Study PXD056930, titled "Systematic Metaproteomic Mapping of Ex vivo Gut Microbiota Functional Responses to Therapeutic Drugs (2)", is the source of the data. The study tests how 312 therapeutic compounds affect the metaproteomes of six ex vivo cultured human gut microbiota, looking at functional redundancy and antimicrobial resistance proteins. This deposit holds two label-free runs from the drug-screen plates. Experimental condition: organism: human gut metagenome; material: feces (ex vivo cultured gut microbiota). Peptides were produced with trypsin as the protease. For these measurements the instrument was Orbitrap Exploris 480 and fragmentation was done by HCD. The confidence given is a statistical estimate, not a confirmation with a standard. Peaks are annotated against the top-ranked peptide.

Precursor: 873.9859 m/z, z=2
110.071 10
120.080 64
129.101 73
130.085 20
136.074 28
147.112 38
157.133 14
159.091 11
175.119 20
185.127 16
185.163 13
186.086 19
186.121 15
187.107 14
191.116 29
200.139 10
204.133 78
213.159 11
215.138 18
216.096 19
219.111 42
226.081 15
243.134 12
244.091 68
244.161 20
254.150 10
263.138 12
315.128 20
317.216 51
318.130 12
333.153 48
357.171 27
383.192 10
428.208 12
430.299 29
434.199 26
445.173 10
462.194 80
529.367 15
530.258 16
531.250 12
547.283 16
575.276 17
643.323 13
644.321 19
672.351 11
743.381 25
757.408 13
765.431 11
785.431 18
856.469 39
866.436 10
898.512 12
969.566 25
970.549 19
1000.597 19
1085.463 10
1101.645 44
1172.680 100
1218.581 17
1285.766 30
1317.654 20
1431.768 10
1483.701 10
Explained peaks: 120.080 [imm. F]; 129.101 [y1-H2O]; 130.085 [y1-NH3]; 147.112 [y1]; 157.133 [internal-IA-CO]; 185.127 [internal-IA]; 185.163 [internal-IV-CO]; 186.086 [internal-AN]; 186.121 [y2-H2O]; 187.107 [y2-NH3]; 191.116 [a2]; 204.133 [y2]; 213.159 [internal-IV]; 215.138 [internal-EI-CO]; 216.096 [internal-NE-CO]; 219.111 [b2]; 226.081 [internal-NE-H2O]; 243.134 [internal-EI]; 244.091 [internal-NE]; 315.128 [internal-ANE]; 317.216 [y3]; 333.153 [b3]; 357.171 [internal-NEI]; 428.208 [internal-ANEI]; 430.299 [y4]; 434.199 [a4]; 445.173 [b4-NH3]; 462.194 [b4]; 529.367 [y5]; 547.283 [a5]; 575.276 [b5]; 1000.597 [y9]; 1101.645 [y10]; 1172.680 [y11]; 1218.581 [b11]; 1285.766 [y12]; 1317.654 [b12]
Proposed sequence: FANEIATDDKIVILGK
Confidence: confident, 99%
Competing matches: -
Calculated mass: 1745.9564 Da
Precursor neutral mass: 1745.957 Da
Order not shown by the fragments: F1-A2, D8-I11